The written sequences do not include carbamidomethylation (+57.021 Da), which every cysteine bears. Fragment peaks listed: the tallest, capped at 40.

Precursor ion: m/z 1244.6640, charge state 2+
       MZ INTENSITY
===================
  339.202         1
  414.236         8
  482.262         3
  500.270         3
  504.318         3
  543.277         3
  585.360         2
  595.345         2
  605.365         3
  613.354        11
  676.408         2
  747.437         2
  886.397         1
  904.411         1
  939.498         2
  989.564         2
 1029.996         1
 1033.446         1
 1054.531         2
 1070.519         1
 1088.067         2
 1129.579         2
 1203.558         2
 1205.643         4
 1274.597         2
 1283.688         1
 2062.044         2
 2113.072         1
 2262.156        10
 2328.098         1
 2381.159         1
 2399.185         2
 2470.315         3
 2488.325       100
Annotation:
mz,ion
504.318,y4
605.365,y5 +T
676.408,y6 +A
747.437,y7 +A
989.564,y9 +EL
1205.643,y11 +SE
2062.044,y19
1088.067,y20++ +L
2262.156,y21 +S
613.354,b6
1283.688,b12
595.345,b6-H2O
585.360,a6
2488.325,prec
Putative IDs:
1. LISLGEPMTELVSEELAATFLPK (very likely, 90%)
Chemical formula: C113H186N24O36S
Calculated mass: 2487.3182 Da
Explained intensity: 78%
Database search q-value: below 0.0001
Protein: diguanylate cyclase (dgcB, A0A0H3CAN8)
Taxon: Caulobacter vibrioides

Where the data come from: The specimen is from Caulobacter vibrioides NA1000. Experimental condition: strain: NA1000; material: whole cells. Protease used: trypsin. Instrument: timsTOF Pro.